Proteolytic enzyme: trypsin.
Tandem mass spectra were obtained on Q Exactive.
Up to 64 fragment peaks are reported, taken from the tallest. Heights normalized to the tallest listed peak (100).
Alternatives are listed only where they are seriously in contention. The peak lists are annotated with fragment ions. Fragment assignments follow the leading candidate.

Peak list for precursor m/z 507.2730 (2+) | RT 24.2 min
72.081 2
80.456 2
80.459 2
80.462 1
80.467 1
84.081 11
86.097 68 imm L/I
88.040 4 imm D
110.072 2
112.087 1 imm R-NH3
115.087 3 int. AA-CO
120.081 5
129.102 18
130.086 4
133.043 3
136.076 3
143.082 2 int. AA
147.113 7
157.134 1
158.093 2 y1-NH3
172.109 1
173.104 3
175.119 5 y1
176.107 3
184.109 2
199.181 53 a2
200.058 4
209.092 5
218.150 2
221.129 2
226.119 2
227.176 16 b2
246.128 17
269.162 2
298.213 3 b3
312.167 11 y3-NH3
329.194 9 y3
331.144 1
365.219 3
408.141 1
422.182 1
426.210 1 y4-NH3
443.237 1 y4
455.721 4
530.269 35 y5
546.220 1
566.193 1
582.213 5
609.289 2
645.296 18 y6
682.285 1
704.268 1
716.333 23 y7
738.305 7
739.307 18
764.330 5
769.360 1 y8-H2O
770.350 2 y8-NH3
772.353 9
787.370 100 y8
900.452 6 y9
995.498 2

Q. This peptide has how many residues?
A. 10 residues.

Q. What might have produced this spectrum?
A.
1. LIAADSNPGR | confident
Further peaks fit a co-eluting peptide: C(cam)IGVC(cam)SC(cam)R/2 at m/z 506.21, with 331.144: b3, 422.182: y3, 582.213: y4, 738.305: y6